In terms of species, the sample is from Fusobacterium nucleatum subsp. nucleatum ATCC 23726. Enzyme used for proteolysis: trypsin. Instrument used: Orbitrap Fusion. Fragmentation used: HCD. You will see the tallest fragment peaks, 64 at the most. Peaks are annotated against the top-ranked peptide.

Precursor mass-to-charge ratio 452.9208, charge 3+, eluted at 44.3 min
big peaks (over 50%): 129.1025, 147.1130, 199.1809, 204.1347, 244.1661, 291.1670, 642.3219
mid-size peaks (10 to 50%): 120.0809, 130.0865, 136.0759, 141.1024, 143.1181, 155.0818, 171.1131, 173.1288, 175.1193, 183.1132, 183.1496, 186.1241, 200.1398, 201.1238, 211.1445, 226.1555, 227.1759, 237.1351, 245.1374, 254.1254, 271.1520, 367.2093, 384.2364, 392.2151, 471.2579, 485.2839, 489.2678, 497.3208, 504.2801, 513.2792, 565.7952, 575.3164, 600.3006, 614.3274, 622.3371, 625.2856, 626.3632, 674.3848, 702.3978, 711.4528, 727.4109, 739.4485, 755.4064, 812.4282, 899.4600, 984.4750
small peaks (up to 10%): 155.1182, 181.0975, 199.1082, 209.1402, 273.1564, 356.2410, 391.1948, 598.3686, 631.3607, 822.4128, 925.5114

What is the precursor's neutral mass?
Neutral mass = 3 × (m/z − 1.00728) = 1355.741 Da.

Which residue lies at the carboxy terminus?
K, lysine.

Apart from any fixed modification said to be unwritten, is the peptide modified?
No, none.

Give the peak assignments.
y1+ +K at 147.1130 | y2+ +G at 204.1347 | y3+ +S at 291.1670 | y4+ +T at 392.2151 | y5+ +P at 489.2678 | y5++ at 245.1374 | y10++ at 565.7952 | y11++ +I at 622.3371 | b2+ +LI at 227.1759 | b4+ +NR at 497.3208 | b6+ +LE at 739.4485 | y1-H2O+ at 129.1025 | y1-NH3+ at 130.0865 | y2-H2O+ at 186.1241 | y3-H2O+ at 273.1564 | y5-H2O+ at 471.2579 | y6-H2O+ at 600.3006 | a2+ at 199.1809 | a6+ at 711.4528 | int INR at 384.2364 | int NRLE at 513.2792

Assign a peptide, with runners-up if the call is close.
1. LINRLEEPTSGK: very strong, 99%
Further peaks fit a co-eluting peptide: EVVAISER/2 at m/z 451.75, with y1+ at 175.1193 | y3+ at 391.1948 | y4+ at 504.2801 | y5+ at 575.3164 | y6+ at 674.3848